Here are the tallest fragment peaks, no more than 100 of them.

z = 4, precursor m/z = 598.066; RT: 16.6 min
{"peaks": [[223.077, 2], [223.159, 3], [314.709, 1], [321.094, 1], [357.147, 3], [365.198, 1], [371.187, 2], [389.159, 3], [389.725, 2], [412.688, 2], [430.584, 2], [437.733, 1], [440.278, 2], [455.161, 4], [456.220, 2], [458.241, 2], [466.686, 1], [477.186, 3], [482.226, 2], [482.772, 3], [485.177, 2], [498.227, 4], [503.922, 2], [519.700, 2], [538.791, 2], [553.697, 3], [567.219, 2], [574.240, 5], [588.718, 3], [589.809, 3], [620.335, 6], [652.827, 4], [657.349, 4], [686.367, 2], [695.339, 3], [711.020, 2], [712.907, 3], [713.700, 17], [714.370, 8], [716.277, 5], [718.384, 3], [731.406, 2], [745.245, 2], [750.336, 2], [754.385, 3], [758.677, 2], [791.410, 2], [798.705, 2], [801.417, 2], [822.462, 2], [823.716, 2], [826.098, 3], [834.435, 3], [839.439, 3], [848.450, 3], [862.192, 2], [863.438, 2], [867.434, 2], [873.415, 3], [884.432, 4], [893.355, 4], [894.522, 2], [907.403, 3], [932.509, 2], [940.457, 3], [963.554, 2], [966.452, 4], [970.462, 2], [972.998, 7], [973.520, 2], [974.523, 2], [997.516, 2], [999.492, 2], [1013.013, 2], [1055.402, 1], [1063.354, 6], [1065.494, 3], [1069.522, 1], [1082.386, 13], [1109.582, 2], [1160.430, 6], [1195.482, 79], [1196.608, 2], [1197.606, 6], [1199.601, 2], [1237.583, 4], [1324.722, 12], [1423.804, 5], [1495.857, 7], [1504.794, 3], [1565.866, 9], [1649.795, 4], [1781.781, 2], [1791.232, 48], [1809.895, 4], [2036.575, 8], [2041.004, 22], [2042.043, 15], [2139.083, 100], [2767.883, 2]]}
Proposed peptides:
  HLPPSYEAAVKSELNRYSSLK	99%
Modifications: none | Formula: C107H169N29O33 | Matched intensity: 36% | Cleavages seen: 10 of 20 | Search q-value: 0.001 | Protein match: Shisa family member 7 (Shisa7, D3ZPJ0) | Protein positions: 323-343 | Taxon: Rattus norvegicus | Stretches of unproven order: H1-L2, S5-Y6, E13-L14, N15-K21
Peaks accounted for: 223.159 a2 | 371.187 internal-EAAV | 412.688 b7++ | 477.186 internal-PSYE | 574.240 internal-PPSYE | 589.809 y10-H2O++ | 695.339 b6 | 713.700 y19+++ | 839.439 y15-NH3++ | 867.434 y7 | 966.452 b9 | 972.998 y17++ | 1013.013 b18-H2O++ | 1065.494 b10 | 1109.582 y9 | 1196.608 y10 | 1324.722 y11 | 1423.804 y12 | 1504.794 b14-H2O | 1565.866 y14 | 2042.043 y18 | 2139.083 y19

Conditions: The biological source of the sample is Rattus norvegicus. Recorded for this sample: material: striatal slice releasate; extract: C18 microbead capture. The peptides were analyzed without enzymatic digestion. Tandem mass spectra were obtained on timsTOF Pro 2.